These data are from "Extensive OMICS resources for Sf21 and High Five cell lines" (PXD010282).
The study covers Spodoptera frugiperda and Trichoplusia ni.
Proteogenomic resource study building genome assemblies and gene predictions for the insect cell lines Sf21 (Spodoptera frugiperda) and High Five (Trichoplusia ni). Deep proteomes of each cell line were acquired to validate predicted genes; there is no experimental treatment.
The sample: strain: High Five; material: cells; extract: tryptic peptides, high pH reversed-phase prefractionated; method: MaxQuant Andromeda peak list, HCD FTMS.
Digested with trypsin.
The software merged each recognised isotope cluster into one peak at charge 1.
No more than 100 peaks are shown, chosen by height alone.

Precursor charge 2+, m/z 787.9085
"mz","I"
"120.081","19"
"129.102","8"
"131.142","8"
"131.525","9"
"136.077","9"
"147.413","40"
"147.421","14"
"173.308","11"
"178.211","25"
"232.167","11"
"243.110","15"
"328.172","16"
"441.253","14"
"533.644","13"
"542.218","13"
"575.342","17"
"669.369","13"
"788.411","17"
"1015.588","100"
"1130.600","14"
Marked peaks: 575.34 = y5; 1015.59 = y9; 1130.60 = y10; 243.11 = b2; 129.10 = y1-H2O; 542.22 = b5-H2O; 328.17 = internal PVM; 441.25 = internal PVMI
Top candidate: QNTTDPVMILDLSK [high]
PTMs: none; Molecular formula: C67H115N17O24S; Error: +0.2 ppm; Matched intensity: 51%; Order not shown by the fragments: Q1-N2, P6-I9, L10-K14